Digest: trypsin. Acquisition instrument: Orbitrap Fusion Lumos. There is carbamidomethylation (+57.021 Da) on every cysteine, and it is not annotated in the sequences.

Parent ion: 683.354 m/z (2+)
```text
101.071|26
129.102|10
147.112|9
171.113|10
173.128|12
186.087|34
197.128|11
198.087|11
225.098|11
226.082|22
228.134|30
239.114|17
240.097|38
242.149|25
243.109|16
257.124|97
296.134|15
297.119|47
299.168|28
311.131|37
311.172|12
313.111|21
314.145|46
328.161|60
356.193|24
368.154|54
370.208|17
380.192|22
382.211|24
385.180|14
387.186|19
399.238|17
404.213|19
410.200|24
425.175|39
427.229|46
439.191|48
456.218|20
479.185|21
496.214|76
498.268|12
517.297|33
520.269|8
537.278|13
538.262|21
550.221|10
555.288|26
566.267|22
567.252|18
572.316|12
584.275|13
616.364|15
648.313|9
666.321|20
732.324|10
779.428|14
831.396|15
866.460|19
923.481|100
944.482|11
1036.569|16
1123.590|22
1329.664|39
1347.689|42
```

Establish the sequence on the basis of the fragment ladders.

The neutral mass is 1364.693 Da for the 2+ precursor at m/z 683.354.

Take water plus a proton (19.018) as the start and read the y series from the C-terminus:
y1 147.112: +128.094 = K
y3 404.213: +257.101 = a gap that fits A + W, or C(+57.02) + P, or E + Q (order open)
y4 517.297: +113.084 = L/I
y5 616.364: +99.067 = V
y6 779.428: +163.064 = Y
y7 866.460: +87.032 = S
y8 923.481: +57.021 = G
y9 1036.569: +113.088 = L/I
y10 1123.590: +87.021 = S
Beyond the last y ion, up to the whole peptide (MH+): 242.11 = a gap that fits E + L/I, or N + Q (order open)

Reading, N- to C-terminus: {242.11}SLGSYVL{257.101}K (unresolved stretches are given as masses). Mass does not tell L from I, so L stands for either.

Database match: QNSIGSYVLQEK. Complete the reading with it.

242.11 Da is QN, whose residues add up to 242.102.
257.101 Da is QE, whose residues add up to 257.101.
Peptide mass: 1364.694 Da (calculated).

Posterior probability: 99%
Peak assignments: [(101.071, "a1"), (129.102, "y1-H2O"), (147.112, "y1"), (225.098, "b2-H2O"), (226.082, "b2-NH3"), (243.109, "b2"), (313.111, "b3-NH3"), (387.186, "y3-NH3"), (404.213, "y3"), (517.297, "y4"), (616.364, "y5"), (732.324, "b7-H2O"), (779.428, "y6"), (831.396, "b8-H2O"), (866.460, "y7"), (923.481, "y8"), (944.482, "b9-H2O"), (1036.569, "y9"), (1123.590, "y10")]